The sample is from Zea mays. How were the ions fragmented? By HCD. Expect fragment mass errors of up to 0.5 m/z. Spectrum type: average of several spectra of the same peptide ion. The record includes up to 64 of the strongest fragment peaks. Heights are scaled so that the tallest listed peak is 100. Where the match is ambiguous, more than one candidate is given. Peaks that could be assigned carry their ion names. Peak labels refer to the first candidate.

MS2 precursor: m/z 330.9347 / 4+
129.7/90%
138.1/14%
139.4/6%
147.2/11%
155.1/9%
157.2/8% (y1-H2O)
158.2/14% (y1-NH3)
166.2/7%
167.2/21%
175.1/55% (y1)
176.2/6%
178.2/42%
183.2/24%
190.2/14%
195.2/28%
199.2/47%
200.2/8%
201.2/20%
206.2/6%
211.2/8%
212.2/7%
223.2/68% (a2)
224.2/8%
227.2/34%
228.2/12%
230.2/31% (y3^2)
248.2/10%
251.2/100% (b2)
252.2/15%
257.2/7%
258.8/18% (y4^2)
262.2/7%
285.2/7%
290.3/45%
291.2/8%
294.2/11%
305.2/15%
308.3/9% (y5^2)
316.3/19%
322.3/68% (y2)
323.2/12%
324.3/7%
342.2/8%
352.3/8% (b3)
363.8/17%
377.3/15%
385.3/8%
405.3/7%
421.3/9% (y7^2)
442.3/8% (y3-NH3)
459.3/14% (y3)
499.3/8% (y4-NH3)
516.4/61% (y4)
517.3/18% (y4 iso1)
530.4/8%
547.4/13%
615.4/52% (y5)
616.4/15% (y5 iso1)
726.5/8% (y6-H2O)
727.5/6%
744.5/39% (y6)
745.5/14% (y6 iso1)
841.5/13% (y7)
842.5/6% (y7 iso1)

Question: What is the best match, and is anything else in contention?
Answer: HLTKPEVGHFR (confidence 99%)

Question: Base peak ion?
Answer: The annotation at m/z 251.2 is b2, which stands for the first 2 residues (HL), charge 1+.